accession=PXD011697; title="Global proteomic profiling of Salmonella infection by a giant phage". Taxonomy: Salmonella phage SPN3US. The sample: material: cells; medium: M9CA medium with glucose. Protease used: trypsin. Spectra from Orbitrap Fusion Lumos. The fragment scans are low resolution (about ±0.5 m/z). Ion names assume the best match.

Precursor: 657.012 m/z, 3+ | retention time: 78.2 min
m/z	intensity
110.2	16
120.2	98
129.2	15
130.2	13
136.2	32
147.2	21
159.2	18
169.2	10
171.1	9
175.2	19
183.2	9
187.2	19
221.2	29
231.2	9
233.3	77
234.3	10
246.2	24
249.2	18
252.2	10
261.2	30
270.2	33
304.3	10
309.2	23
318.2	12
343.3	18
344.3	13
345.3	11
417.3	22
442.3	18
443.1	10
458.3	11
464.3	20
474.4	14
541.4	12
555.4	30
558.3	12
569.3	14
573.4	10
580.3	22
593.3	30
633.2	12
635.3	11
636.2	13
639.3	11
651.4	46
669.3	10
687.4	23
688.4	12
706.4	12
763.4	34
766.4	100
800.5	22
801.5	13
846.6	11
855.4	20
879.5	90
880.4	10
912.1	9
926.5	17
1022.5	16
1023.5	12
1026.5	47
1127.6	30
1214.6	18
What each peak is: 147.2 y1, 246.2 y2, 345.3 y3, 458.3 y4, 573.4 y5, 687.4 y6, 800.5 y7, 474.4 y8(2+), 261.2 b2, 569.3 b5, 1022.5 b10, 912.1 b17(2+), 555.4 y5-H2O, 233.3 a2, 651.4 parent-H2O(3+), 110.2 imm H, 120.2 imm F, 688.4 y6 13C, 801.5 y7 13C, 1023.5 b10 13C
Sequence: FLNGHPLDGAM(+15.99)LNDLVVK
Confidence: 0.99
Mods: oxidation on M11 | Share of listed intensity explained: 36%